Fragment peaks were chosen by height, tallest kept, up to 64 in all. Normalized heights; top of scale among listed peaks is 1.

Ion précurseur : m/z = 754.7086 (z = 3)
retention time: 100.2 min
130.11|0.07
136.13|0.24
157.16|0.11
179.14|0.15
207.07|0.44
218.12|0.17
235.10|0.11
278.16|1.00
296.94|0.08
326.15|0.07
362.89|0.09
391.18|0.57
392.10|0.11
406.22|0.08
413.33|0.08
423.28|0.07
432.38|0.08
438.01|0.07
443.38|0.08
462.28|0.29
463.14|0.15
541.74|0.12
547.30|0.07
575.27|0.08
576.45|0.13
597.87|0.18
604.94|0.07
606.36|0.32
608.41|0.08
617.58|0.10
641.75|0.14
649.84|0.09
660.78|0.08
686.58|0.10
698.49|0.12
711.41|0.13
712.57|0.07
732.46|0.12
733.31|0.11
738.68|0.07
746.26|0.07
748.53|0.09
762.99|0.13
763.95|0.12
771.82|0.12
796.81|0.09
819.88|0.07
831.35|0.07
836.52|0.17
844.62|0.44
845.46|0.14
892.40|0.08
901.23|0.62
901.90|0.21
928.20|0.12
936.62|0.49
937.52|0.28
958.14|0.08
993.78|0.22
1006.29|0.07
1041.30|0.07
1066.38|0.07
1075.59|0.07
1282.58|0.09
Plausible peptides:
1. (carb)-YALALYELAHDQGQVDDVAK [highly likely, 90%]
Modified residues: carbamylation on the N-terminus | Chemical formula: C100H152N26O34 | Calculated monoisotopic mass: 2261.0964 Da | Precursor error: +3.3 ppm | Bonds covered: 13 of 19 | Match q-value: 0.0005
Peaks accounted for: 278.16 b2, 901.23 y16(2+), 391.18 b3, 936.62 y17(2+), 844.62 y15(2+), 207.07 b1, 606.36 y11(2+), 462.28 b4, 136.13 immonium Y, 218.12 y2, 179.14 a1, 641.75 y12(2+), 762.99 y14(2+), 698.49 y13(2+), 392.10 b3 iso1, 1282.58 y12, 432.38 y4, 575.27 b5, 547.30 y5, 831.35 y8, 130.11 y1-17

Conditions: Sample species: Methylorubrum extorquens PA1. Sample details: strain: PA1; material: bacterial cells. Digestion: trypsin. Tandem mass spectra were obtained on Orbitrap Fusion by means of HCD fragmentation. Fragments were measured at unit resolution, so match them within 0.5 m/z.